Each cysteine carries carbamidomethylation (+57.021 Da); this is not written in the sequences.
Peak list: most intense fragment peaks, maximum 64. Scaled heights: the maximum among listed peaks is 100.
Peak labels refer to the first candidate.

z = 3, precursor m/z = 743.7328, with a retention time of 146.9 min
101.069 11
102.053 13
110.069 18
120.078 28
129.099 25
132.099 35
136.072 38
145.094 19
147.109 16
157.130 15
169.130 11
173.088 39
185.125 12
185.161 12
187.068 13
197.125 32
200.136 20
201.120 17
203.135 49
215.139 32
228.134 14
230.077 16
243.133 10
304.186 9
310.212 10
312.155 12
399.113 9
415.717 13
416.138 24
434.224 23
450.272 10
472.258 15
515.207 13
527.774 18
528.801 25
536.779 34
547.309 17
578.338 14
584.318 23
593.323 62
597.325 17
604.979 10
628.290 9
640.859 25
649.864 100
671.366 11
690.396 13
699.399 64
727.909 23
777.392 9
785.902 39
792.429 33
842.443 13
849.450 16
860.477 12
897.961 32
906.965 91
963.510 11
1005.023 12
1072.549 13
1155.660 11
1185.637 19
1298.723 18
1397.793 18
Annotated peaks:
110.069	immonium H
203.135	y2
215.139	a2
230.077	internal ND
243.133	b2
304.186	y3
416.138	internal GEND
527.774	b9-H2O 2+
536.779	b9 2+
584.318	b10-H2O 2+
593.323	b10 2+
640.859	b11-H2O 2+
649.864	b11 2+
690.396	b12-H2O 2+
699.399	b12 2+
727.909	b13 2+
792.429	b14 2+
849.450	b15 2+
860.477	b7
897.961	b16-H2O 2+
906.965	b16 2+
963.510	b17 2+
1005.023	b18-H2O 2+
1072.549	b9
1185.637	b10
1298.723	b11
1397.793	b12
Ranking:
1. ELPHLRNPDILVGENDLTAL, 99%
Mods: none; Calculated monoisotopic mass: 2228.1801 Da; Precursor error: -1.6 ppm; Intensity explained: 55%; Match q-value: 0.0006; Measured neutral mass: 2228.177 Da; Specificity: one end was not made by the enzyme; Order not fixed by the main ion series: E1-L2, P3-N7, P8-D9, A19-L20

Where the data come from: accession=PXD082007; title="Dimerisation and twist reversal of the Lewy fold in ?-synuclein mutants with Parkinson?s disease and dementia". Species sampled: Homo sapiens. Sample conditions: material: brain; extract: sarkosyl-insoluble fraction; method: label-free LC-MS/MS, Q Exactive Plus. enzyme=trypsin. MS2 fragmentation method: HCD.